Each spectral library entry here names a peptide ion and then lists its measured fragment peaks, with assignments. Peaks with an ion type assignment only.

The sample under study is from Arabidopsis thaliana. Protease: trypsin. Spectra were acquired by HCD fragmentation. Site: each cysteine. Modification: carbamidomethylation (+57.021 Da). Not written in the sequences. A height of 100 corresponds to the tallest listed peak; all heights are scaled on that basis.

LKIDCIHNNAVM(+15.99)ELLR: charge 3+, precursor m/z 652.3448
175.119: 33 (y1)
225.159: 8 (b2-NH3)
242.186: 43 (b2)
271.178: 9 (y2-NH3)
355.270: 11 (b3)
389.150: 44 (int. IDC)
401.285: 14 (y3)
526.210: 9 (int. DCIH)
530.331: 25 (y4)
574.815: 38 (y10-CH4SO²⁺)
590.292: 10 (b10²⁺)
606.811: 29 (y10²⁺)
613.368: 43 (y5-CH4SO)
677.369: 26 (y5)
712.434: 44 (y6-CH4SO)
768.882: 34 (y13-CH4SO²⁺)
776.432: 25 (y6)
783.472: 23 (y7-CH4SO)
792.368: 18 (y13-NH3²⁺)
800.882: 25 (y13²⁺)
825.425: 39 (y14-CH4SO²⁺)
847.473: 20 (y7)
857.425: 31 (y14²⁺)
897.513: 55 (y8-CH4SO)
921.482: 10 (y15²⁺)
961.514: 24 (y8)
994.527: 16 (b8)
1011.559: 100 (y9-CH4SO)
1075.564: 33 (y9)
1148.614: 62 (y10-CH4SO)
1212.609: 32 (y10)
1261.706: 12 (y11-CH4SO)
P(correct): 99%

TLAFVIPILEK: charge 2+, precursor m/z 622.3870
120.081: 9 (F immonium)
129.101: 7 (y1-H2O)
147.113: 5 (y1)
187.144: 100 (a2)
215.139: 49 (b2)
286.176: 19 (b3)
318.181: 11 (int. AFV)
324.227: 8 (int. IPI)
389.240: 11 (y3)
453.271: 12 (int. PILE)
599.376: 75 (y5)
712.460: 24 (y6)
811.530: 14 (y7)
958.588: 7 (y8)
1029.628: 20 (y9)
P(correct): 99%

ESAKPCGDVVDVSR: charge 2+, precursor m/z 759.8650
175.118: 6 (y1)
270.108: 5 (b3-H2O)
361.220: 12 (y3)
552.264: 6 (y10²⁺)
616.310: 6 (y11²⁺)
674.384: 10 (y6)
846.435: 8 (y8)
1006.461: 9 (y9)
1103.512: 100 (y10)
P(correct): 99%